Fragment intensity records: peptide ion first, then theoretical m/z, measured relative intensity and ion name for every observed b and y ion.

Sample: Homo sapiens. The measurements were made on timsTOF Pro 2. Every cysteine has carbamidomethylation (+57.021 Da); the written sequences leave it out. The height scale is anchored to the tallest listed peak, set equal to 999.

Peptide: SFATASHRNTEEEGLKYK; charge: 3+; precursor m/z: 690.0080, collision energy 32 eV
306.1448[559] (b3)
310.1761[613] (y2)
438.2711[793] (y3)
486.7359[166] (b9²⁺)
537.2598[666] (b10²⁺)
608.3766[599] (y5)
683.8517[200] (y11²⁺)
737.4192[393] (y6)
752.3812[986] (y12²⁺)
759.3344[653] (b14²⁺)
795.8972[553] (y13²⁺)
815.8764[699] (b15²⁺)
831.4157[999] (y14²⁺)
881.9396[586] (y15²⁺)
917.4581[626] (y16²⁺)
972.4646[526] (b9)
995.5044[433] (y8)

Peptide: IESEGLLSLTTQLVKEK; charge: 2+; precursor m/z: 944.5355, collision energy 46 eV
243.1339[435] (b2)
276.1554[451] (y2)
404.2504[451] (y3)
459.2086[372] (b4)
503.3188[237] (y4)
516.2300[480] (b5)
616.4028[474] (y5)
629.3141[751] (b6)
742.3981[356] (b7)
744.4614[288] (y6)
829.4302[457] (b8)
845.5091[113] (y7)
942.5142[293] (b9)
946.5568[508] (y8)
1059.6409[474] (y9)
1144.6096[327] (b11)
1146.6729[999] (y10)
1259.7570[784] (y11)
1272.6682[277] (b12)
1372.8409[367] (y12)
1385.7522[390] (b13)
1429.8624[152] (y13)
1558.9050[254] (y14)

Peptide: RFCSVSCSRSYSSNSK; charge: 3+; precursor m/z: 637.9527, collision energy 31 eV
369.1736[917] (b6²⁺)
551.2395[331] (b4)
614.2715[551] (b10²⁺)
650.3079[462] (b5)
724.8254[634] (y13²⁺)
739.3192[999] (b12²⁺)
772.3472[551] (y7)
782.8352[785] (b13²⁺)
839.8567[882] (b14²⁺)
883.3727[820] (b15²⁺)

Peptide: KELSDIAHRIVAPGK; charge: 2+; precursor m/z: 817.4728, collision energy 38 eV
301.1870[999] (y3)
371.2289[301] (b3)
372.2242[991] (y4)
471.2926[650] (y5)
573.2878[396] (b5)
686.3719[539] (b6)
740.4777[634] (y7)
894.4680[460] (b8)
948.5738[198] (y9)
1050.5691[484] (b9)
1061.6578[523] (y10)
1163.6531[270] (b10)
1176.6848[634] (y11)
1262.7216[420] (b11)
1263.7168[587] (y12)
1333.7587[714] (b12)

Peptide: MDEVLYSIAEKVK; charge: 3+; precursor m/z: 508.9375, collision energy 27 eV
246.1812[534] (y2)
247.0747[465] (b2)
374.2762[333] (y3)
376.1173[534] (b3)
387.7396[781] (y7²⁺)
475.1857[427] (b4)
503.3188[982] (y4)
525.8134[692] (y9²⁺)
574.3559[999] (y5)
575.3475[563] (y10²⁺)
588.2698[102] (b5)
639.8688[329] (y11²⁺)
687.4399[273] (y6)
697.3823[662] (y12²⁺)
751.3331[188] (b6)
774.4720[760] (y7)
838.3651[38] (b7)
937.5353[517] (y8)
1050.6194[354] (y9)
1149.6877[452] (y10)

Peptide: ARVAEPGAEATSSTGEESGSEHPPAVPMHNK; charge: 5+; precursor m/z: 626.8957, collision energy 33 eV
398.2146[579] (y3)
398.2510[362] (b4)
441.2274[579] (b9²⁺)
495.7631[467] (y9²⁺)
527.2698[538] (b11²⁺)
527.2936[292] (b5)
564.2925[427] (y10²⁺)
570.7858[999] (b12²⁺)
626.3079[427] (y5)
681.3679[508] (b7)
744.3566[543] (y14²⁺)
752.4050[549] (b8)
796.4134[368] (y7)
808.8779[765] (y15²⁺)
873.3992[304] (y16²⁺)
881.4476[403] (b9)
893.4662[304] (y8)
901.9100[467] (y17²⁺)
952.4847[315] (b10)
990.5189[701] (y9)
995.9498[812] (y19²⁺)
1039.4658[602] (y20²⁺)
1125.5082[315] (y22²⁺)

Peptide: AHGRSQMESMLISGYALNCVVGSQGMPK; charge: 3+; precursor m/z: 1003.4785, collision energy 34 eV
244.1656[802] (y2)
432.2275[557] (y4)
560.2861[584] (y5)
647.3181[360] (y6)
680.8392[720] (y13²⁺)
704.3396[598] (y7)
714.8398[999] (b13²⁺)
803.4080[320] (y8)
834.3976[659] (y16²⁺)
860.4007[911] (b16²⁺)
916.9427[693] (b17²⁺)
1013.0020[700] (y19²⁺)
1053.9795[632] (b19²⁺)
1056.5179[781] (y20²⁺)
1062.5071[401] (y10)
1153.0480[904] (b21²⁺)
1176.5500[197] (y11)
1228.5562[224] (b11)
1289.1040[578] (b24²⁺)
1289.6340[510] (y12)
1341.6403[462] (b12)
1383.1350[265] (b26²⁺)